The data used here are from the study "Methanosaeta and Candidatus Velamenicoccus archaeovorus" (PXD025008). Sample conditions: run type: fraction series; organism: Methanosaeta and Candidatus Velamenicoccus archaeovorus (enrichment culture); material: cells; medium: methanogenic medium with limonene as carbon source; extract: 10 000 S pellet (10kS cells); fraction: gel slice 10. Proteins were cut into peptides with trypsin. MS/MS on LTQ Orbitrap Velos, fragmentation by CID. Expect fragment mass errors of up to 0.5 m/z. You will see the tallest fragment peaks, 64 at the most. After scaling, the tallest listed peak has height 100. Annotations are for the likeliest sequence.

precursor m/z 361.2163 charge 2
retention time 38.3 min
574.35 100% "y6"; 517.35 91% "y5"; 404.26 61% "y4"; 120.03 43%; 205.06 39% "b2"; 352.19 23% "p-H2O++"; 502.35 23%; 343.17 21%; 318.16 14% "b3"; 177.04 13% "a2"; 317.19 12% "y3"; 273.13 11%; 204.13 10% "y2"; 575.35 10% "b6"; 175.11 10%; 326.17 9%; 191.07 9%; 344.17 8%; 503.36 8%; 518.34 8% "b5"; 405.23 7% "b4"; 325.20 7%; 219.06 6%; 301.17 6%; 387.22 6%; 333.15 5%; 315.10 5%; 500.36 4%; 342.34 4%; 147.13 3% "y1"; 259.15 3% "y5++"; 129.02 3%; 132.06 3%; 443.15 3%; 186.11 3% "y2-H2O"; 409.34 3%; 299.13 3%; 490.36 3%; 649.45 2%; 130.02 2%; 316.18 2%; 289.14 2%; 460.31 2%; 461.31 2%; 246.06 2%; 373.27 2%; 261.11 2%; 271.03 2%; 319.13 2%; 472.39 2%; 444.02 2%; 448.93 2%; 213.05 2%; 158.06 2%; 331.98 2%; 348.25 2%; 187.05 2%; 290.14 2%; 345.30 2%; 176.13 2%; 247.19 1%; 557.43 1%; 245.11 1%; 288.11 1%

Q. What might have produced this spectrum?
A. FGLSIGK (99%)